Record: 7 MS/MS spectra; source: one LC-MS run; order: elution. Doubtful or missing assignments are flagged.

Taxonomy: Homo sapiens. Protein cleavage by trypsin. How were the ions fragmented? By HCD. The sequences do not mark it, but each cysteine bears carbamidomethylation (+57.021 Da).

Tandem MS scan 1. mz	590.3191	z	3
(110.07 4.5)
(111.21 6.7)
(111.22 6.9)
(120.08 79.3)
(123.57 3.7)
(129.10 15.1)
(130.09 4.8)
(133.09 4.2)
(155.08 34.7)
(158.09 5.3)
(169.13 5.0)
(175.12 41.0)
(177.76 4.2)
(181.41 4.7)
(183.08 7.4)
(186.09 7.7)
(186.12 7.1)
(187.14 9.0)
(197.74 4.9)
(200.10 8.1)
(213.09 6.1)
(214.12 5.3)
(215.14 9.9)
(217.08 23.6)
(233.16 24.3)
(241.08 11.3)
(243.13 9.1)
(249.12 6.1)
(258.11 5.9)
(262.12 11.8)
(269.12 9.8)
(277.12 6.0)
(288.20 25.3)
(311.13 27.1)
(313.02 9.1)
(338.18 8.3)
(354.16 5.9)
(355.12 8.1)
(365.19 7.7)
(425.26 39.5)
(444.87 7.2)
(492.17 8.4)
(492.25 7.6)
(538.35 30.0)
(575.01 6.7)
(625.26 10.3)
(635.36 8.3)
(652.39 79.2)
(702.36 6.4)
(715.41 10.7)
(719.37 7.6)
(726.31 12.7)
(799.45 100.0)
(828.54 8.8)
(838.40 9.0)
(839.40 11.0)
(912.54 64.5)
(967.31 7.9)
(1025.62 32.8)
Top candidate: QAQENATLLFNIHLR at M+1 (confidence 85%)
Modifications: none; Bond coverage: 9 of 14; Source protein: DNA-directed RNA polymerase II subunit RPB1 (POLR2A, P24928)
What each peak is:
799.45: y6
120.08: immonium F
652.39: y5
912.54: y7
175.12: y1
425.26: y3
1025.62: y8
538.35: y4
311.13: b3-NH3
288.20: y2
726.31: b7-NH3
262.12: internal-FN
839.40: b8-NH3
625.26: b6-NH3
215.14: internal-TL
187.14: internal-TL-CO
838.40: b8-H2O
635.36: y5-NH3
200.10: b2
183.08: b2-NH3
258.11: internal-QE
158.09: y1-NH3
110.07: immonium H

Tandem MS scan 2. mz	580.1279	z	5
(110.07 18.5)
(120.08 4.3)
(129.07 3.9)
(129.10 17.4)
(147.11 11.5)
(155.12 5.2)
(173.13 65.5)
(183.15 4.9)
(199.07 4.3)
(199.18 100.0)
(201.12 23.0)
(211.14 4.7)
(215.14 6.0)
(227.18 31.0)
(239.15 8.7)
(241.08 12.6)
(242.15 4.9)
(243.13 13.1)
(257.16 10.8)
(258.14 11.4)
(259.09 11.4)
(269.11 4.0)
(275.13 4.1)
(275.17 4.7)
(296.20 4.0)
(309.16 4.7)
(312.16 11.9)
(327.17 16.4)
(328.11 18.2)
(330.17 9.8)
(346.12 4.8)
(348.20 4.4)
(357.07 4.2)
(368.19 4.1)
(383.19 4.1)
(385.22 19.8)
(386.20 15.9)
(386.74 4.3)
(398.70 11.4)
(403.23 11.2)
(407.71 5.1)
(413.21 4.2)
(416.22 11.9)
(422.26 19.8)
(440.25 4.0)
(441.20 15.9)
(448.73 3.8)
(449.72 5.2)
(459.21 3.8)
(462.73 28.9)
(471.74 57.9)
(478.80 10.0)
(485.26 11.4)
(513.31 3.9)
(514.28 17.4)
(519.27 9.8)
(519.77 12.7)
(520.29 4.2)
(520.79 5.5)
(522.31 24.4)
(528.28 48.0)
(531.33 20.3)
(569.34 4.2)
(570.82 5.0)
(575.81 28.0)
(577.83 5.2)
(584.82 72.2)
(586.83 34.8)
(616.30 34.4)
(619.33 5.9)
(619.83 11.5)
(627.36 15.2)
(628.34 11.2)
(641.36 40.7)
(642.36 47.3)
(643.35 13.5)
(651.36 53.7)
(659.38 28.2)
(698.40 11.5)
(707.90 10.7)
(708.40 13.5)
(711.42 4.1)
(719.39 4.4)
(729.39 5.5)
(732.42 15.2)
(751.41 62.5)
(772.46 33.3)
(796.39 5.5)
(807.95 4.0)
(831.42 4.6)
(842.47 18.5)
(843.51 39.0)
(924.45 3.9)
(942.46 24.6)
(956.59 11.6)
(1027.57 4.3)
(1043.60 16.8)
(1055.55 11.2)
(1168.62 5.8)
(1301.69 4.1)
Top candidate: LLPLHHMPTQLLSIEESLALQKQQK at M+1 (confidence 90%)
Modifications: none; Bond coverage: 19 of 24; Source protein: DNA-directed RNA polymerase II subunit GRINL1A (POLR2M, P0CAP2)
What each peak is:
199.18: a2
584.82: b10++
173.13: internal-LS-CO
751.41: y13++
651.36: y11++
642.36: y5-NH3
641.36: b11++
843.51: y7
586.83: y10++
616.30: internal-PLHHM
772.46: y6
227.18: b2
659.38: y5
575.81: b10-H2O++
522.31: y9++
201.12: internal-LS
531.33: y4
422.26: y7++
385.22: y3-H2O
110.07: immonium H
842.47: b7
328.11: internal-EES-H2O
129.10: y1-H2O
1043.60: y9
327.17: internal-PTQ
386.20: y3-NH3
732.42: b13-H2O++
708.40: y12++ 13C
243.13: internal-IE
241.08: internal-EE-H2O
312.16: internal-SIE-H2O
956.59: y8
147.11: y1
485.26: internal-PLHH
258.14: y2-NH3
259.09: internal-EE
403.23: y3
257.16: y2-H2O
707.90: y12++
478.80: y8++
330.17: internal-SIE
215.14: internal-IE-CO
1168.62: b10
520.79: b9++
577.83: y10-H2O++
183.15: internal-LP-CO
242.15: internal-QL
346.12: internal-EES
275.17: y2
211.14: internal-LP
309.16: internal-PTQ-H2O
348.20: internal-PLH
386.74: y6++
1027.57: y18++
275.13: internal-HH
1301.69: y11
711.42: b6
269.11: internal-HM
440.25: internal-PTQL
807.95: y14++
513.31: y9-H2O++
459.21: internal-SIEE

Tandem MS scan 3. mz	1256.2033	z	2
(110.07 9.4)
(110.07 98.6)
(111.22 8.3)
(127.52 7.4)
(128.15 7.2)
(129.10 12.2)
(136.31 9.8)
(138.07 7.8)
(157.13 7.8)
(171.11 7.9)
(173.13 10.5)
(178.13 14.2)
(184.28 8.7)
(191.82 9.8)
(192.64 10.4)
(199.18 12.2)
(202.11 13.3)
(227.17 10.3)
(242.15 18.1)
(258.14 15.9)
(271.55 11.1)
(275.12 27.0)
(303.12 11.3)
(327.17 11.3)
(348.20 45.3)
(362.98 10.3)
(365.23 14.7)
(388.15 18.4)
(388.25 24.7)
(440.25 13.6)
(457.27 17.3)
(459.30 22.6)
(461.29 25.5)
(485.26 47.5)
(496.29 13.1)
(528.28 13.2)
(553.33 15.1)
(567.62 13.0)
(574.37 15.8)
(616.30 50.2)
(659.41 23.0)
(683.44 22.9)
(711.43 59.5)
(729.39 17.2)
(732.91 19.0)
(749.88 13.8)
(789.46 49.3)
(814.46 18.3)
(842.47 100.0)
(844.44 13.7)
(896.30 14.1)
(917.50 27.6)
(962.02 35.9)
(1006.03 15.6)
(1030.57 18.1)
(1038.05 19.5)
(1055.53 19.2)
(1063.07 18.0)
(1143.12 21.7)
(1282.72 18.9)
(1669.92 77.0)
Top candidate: LLPLHHMPTQLLSIEESLALQK (confidence 90%)
Modifications: none; Bond coverage: 10 of 21; Source protein: DNA-directed RNA polymerase II subunit GRINL1A (POLR2M, P0CAP2)
What each peak is:
842.47: b7
110.07: immonium H
1669.92: y15
711.43: b6
616.30: internal-PLHHM
789.46: b14-NH3++
485.26: internal-PLHH
348.20: internal-PLH
962.02: b17-NH3++
917.50: y8
275.12: internal-HH
461.29: internal-LPLH
388.25: y3
659.41: y6
683.44: a6
459.30: y4
1143.12: y20++
1038.05: y18++
732.91: b13-NH3++
1030.57: y9
242.15: internal-QL
258.14: y2-NH3
574.37: b5
553.33: internal-PTQLL
199.18: a2
129.10: y1-H2O
327.17: internal-PTQ
227.17: b2

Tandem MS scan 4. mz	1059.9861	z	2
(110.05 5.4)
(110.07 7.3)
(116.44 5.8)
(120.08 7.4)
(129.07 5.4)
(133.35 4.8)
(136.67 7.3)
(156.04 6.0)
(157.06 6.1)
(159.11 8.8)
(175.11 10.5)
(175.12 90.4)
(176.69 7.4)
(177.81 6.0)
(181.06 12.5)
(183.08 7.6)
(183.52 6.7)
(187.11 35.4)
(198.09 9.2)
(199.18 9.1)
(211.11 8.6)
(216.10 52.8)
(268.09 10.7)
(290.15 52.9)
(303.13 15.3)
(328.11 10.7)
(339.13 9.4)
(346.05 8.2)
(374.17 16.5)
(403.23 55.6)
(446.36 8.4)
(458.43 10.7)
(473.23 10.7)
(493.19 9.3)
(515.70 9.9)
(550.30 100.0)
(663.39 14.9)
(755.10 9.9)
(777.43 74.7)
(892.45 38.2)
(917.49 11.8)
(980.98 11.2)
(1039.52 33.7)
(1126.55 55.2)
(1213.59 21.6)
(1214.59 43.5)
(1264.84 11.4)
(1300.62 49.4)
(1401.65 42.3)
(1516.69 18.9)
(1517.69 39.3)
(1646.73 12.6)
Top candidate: VSSQAEDTSSSFDNLFIDR at M+1 (confidence 90%)
Modifications: none; Bond coverage: 14 of 18; Source protein: DNA-directed RNA polymerase II subunit GRINL1A (POLR2M, P0CAP2)
What each peak is:
550.30: y4
175.12: y1
777.43: y6
403.23: y3
1126.55: y9
290.15: y2
216.10: internal-SQ
1300.62: y11
1214.59: y10 13C
1401.65: y12
1517.69: y13 13C
892.45: y7
187.11: b2
1039.52: y8
1213.59: y10
1516.69: y13
374.17: internal-SSQA
303.13: internal-SSQ
663.39: y5
198.09: internal-SQ-H2O
159.11: a2
120.08: immonium F

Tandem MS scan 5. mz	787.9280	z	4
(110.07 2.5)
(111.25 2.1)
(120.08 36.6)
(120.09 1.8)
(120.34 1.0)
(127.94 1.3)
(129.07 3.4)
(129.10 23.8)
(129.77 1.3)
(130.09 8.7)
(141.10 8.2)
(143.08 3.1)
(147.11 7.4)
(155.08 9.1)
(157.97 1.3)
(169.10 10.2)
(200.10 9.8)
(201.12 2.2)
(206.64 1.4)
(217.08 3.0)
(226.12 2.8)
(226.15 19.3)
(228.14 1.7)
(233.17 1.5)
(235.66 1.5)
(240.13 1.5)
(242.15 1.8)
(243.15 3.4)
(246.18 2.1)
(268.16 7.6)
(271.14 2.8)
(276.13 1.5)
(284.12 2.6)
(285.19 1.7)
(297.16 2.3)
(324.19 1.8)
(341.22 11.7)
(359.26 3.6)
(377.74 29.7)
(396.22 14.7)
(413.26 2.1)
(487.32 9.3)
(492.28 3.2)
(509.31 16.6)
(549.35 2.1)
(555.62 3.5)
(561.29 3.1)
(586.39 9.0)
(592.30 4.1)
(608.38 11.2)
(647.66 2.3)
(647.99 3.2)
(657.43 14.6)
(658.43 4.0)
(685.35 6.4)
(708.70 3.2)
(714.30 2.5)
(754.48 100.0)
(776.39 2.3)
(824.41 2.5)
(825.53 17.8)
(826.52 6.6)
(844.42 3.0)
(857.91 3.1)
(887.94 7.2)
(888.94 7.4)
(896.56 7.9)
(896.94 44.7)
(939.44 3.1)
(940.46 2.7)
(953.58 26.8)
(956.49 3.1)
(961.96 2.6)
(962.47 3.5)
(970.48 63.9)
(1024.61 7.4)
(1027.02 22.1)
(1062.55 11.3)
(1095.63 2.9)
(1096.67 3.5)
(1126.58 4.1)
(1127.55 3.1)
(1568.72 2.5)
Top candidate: PKPGESEVDLLHFQSQFLAAGAAPAVQLVK at M+1 (confidence 90%)
Modifications: none; Bond coverage: 18 of 29; Source protein: RNA polymerase II-associated protein 1 (RPAP1, Q9BWH6)
What each peak is:
754.48: y7
970.48: b17++
896.94: b16++
120.08: immonium F
377.74: y7++
953.58: y10
129.10: y1-H2O
1027.02: b18++
226.15: b2
825.53: y8
509.31: internal-PAVQL
396.22: internal-PAVQ
657.43: y6
341.22: internal-VQL
1062.55: b19++
608.38: internal-PAVQLV
169.10: internal-AP
200.10: internal-AAG
487.32: y4
155.08: internal-PG
586.39: y5
130.09: y1-NH3
141.10: internal-AP-CO
896.56: y9
268.16: internal-PAV
1024.61: y11
147.11: y1
887.94: b16-H2O++
1126.58: b21++
359.26: y3
962.47: b17-NH3++ 13C
555.62: b15+++
129.07: internal-AG
708.70: b19+++
939.44: b9
143.08: internal-AA
217.08: internal-ES
1095.63: y12
271.14: internal-AAGA
284.12: internal-PGE
961.96: b17-NH3++
824.41: b8
110.07: immonium H
297.16: internal-GAAP
246.18: y2
413.26: y8++
242.15: internal-QL
228.14: internal-VQ
285.19: y5-NH3++
276.13: internal-FQ
240.13: internal-AAP

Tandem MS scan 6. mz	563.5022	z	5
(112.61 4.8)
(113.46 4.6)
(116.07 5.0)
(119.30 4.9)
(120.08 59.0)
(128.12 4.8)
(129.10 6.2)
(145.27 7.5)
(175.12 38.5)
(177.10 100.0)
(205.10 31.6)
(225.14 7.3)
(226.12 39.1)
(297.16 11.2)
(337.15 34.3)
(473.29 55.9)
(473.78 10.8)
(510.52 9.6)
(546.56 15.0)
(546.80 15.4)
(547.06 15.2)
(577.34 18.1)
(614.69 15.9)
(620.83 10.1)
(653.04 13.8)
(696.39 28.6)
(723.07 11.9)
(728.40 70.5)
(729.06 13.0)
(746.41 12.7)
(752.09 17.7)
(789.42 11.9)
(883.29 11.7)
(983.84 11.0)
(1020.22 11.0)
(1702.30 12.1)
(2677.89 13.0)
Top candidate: GFEPQAPEDLAQRSLVELREMLKR at M+1 (confidence 90%)
Modifications: none; Bond coverage: 7 of 23; Source protein: DNA-directed RNA polymerase II subunit GRINL1A (POLR2M, P0CAP2)
What each peak is:
177.10: a2
728.40: y18+++
120.08: immonium F
473.29: y7++
226.12: internal-PQ
175.12: y1
205.10: b2
752.09: y19+++
614.69: y15+++
653.04: y16+++
297.16: internal-PQA

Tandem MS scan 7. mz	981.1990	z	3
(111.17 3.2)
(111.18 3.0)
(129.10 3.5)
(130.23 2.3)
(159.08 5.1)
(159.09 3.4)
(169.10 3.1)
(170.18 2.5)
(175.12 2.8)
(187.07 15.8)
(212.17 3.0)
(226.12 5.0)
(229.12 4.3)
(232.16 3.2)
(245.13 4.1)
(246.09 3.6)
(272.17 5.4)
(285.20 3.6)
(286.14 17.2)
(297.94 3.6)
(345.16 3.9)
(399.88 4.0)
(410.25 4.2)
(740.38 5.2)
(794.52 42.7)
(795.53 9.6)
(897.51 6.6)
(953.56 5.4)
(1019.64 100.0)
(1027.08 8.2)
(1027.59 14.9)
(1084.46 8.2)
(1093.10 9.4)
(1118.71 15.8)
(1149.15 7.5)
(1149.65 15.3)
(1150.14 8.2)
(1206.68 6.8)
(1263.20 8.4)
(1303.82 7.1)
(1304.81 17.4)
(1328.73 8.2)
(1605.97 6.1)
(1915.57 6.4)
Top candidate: GEVMNLLMFLSTWDGKVPQPAILKPR at M+1 (confidence 60%); GEVMN[Deamidated]LLMFLSTWDGKVPQPAILKPR (confidence 30%)
Source protein: DNA-directed RNA polymerase II subunit RPB1 (POLR2A, P24928)
What each peak is, taking the likeliest candidate:
1019.64: y9
794.52: y7
1304.81: y12 13C
286.14: b3
187.07: b2
1118.71: y10
1149.65: y20++ 13C
1027.59: y18++ 13C
1027.08: y18++
1149.15: y20++
1303.82: y12
272.17: y2
953.56: y17++
740.38: b7-NH3
159.08: a2
226.12: internal-PQ
229.12: internal-EV
245.13: internal-LM
345.16: internal-VMN
246.09: internal-MN
159.09: immonium W
169.10: internal-PA
175.12: y1